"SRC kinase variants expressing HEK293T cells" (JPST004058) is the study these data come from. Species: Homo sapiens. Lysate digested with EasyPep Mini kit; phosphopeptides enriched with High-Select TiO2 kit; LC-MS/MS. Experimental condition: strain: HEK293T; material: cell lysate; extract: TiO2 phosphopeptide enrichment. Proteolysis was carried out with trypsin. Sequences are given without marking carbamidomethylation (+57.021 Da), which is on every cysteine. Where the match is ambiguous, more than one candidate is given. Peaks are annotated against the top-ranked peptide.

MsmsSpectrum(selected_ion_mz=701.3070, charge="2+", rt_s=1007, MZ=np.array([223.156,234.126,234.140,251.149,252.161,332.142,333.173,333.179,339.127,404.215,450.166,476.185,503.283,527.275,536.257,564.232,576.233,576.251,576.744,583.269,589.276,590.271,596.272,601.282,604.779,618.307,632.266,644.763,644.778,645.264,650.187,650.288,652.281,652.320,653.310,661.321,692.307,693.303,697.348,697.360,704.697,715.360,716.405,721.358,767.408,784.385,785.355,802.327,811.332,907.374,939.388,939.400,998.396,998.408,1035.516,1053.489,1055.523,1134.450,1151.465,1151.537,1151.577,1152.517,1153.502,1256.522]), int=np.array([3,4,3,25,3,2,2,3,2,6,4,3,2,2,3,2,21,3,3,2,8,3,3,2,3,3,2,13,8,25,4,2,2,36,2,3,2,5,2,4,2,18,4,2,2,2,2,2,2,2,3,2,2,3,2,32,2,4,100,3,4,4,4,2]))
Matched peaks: 333.179: y3 +GEK; 404.215: y4 +A; 503.283: y5 +V; 618.307: y6 +D; 715.360: y7 +P; 939.388: y9 +GS(ph); 1151.465: y11 +PD; 576.233: y11^2; 644.763: y12^2 +H; 251.149: b2 +LH; 450.166: b8^2; 998.396: b9 +V; 601.282: y6-NH3; 697.348: y7-H2O; 784.385: y8-H3PO4; 1053.489: y11-H3PO4; 1134.450: y11-NH3; 589.276: b6-H3PO4; 223.156: a2; 652.320: prec-H3PO4^2; 692.307: prec-H2O^2
Proposed peptide: LHPDGS(ph)PDVAGEK
Certainty: secure
Next best: nothing close
Modifications: phosphorylation on S6
Mass error: +1.5 ppm
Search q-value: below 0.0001
Protein's organism: Homo sapiens
Observed mass: 1400.599 Da